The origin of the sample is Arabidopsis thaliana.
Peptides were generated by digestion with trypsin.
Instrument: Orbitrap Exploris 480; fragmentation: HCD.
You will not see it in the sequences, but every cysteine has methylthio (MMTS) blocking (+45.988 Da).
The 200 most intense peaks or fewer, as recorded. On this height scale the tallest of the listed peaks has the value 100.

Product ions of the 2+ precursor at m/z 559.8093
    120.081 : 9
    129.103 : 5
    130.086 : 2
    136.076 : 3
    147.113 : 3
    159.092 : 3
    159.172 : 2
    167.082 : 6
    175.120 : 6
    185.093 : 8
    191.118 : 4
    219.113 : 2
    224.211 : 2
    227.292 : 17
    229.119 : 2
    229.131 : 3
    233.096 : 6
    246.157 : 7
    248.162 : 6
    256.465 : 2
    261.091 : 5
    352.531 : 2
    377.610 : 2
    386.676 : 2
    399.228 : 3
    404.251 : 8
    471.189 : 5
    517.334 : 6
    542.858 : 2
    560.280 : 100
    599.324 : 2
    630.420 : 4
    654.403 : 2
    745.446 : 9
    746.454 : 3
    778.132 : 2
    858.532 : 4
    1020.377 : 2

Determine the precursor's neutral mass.
The calculation (m/z − 1.00728) × 2 returns 1117.604 Da.

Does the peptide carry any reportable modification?
No.

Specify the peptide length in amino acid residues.
Length: 10 residues.

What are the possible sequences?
{"EMIDIIGVTK": "99%"}

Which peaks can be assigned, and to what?
147.11  y1
248.16  y2
404.25  y4
517.33  y5
630.42  y6
745.45  y7
858.53  y8
261.09  b2
129.10  y1-H2O
130.09  y1-NH3
471.19  b4-H2O
233.10  a2
399.23  DIIG internal
746.45  y7 M+1

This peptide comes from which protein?
Large ribosomal subunit protein uL3y (ARP2, P22738), residues 216 to 225; it is shared, with other genes numbering 9.

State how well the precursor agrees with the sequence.
-1.1 ppm, based on a calculated m/z of 559.8099.

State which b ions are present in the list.
b2.